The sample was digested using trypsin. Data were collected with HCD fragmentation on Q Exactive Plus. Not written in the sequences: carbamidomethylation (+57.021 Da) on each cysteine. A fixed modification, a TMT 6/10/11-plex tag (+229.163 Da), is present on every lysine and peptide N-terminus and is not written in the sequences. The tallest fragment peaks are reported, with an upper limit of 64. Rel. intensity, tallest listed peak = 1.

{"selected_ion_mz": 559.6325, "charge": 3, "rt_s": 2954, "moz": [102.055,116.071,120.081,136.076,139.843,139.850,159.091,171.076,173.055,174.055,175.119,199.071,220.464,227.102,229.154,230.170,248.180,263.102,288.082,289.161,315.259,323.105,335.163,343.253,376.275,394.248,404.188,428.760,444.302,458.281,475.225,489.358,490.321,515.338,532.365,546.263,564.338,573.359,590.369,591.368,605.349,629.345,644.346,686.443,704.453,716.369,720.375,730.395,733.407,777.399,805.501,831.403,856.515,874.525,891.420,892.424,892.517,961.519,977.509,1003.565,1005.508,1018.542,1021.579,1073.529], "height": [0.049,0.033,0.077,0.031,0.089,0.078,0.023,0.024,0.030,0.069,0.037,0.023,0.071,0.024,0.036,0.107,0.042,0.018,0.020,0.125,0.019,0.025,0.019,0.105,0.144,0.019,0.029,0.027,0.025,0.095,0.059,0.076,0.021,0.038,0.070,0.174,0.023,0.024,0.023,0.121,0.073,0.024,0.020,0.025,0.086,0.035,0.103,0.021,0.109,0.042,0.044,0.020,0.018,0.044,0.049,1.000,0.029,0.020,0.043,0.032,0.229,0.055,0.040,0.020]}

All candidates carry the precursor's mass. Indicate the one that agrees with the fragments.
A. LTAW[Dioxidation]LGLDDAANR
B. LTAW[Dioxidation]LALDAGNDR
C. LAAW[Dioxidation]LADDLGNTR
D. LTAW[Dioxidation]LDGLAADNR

D
Matching the b and y ions to the spectrum gives 8 for A, 7 for B, 2 for C and 12 for D.

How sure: very likely
Peak assignments: {"159.09": "imm(W)", "175.12": "y1", "230.17": "cleaved tag", "289.16": "y2", "315.26": "a1", "343.25": "b1", "404.19": "y3", "444.30": "b2", "475.23": "y4", "515.34": "b3", "546.26": "y5", "716.37": "y7", "733.41": "b4", "961.52": "b6", "1018.54": "b7"}